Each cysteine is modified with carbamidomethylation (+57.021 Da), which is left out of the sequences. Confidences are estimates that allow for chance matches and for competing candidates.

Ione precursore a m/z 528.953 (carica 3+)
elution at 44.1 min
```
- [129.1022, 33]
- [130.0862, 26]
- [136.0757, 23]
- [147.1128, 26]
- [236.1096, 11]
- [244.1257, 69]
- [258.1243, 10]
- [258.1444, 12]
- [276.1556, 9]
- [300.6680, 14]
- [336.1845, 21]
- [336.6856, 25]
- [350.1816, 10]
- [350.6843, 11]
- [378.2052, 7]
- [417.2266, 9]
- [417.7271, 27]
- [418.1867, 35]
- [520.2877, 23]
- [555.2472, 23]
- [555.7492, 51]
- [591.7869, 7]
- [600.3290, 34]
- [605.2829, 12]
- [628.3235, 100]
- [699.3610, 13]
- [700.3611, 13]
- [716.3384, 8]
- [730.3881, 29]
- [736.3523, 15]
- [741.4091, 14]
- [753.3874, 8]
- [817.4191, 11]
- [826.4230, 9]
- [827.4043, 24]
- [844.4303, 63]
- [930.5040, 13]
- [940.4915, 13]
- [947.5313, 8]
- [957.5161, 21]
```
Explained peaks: 147.1128 [y1] | 730.3881 [y5] | 844.4303 [y6] | 957.5161 [y7] | 418.1867 [b3] | 258.1243 [b4²⁺] | 628.3235 [b5] | 741.4091 [b6] | 129.1022 [y1-H2O] | 130.0862 [y1-NH3] | 826.4230 [y6-H2O] | 827.4043 [y6-NH3] | 940.4915 [y7-NH3] | 600.3290 [a5] | 136.0757 [imm Y]
Possible identities: {"CRTPIINTYRYK": "strong, 90%"}
Chemical formula: C70H113N21O19S; Monoisotopic mass: 1583.8242 Da; Matched intensity: 52%; Bonds covered: 6 of 11; Protein: NFX1-type zinc finger-containing protein 1-like (LOC113498514, A0A7E5W1E6); Residues: 1721-1732; Taxon: Trichoplusia ni; Order not shown by the fragments: C1-T3, T8-Y11

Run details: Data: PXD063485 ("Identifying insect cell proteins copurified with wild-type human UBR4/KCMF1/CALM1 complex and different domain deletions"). Taxon: Trichoplusia ni. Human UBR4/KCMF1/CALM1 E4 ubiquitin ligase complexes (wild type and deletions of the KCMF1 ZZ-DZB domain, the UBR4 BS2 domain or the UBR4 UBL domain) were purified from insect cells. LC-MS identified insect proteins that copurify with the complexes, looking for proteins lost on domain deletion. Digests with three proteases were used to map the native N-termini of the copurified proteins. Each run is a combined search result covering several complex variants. Experimental condition: strain: High Five cells; material: purified recombinant human UBR4/KCMF1/CALM1 complex with copurified insect proteins; extract: HisTrap affinity and size-exclusion purification. Protein digestion was performed with trypsin. Instrument: Orbitrap Exploris 480; fragmentation: HCD.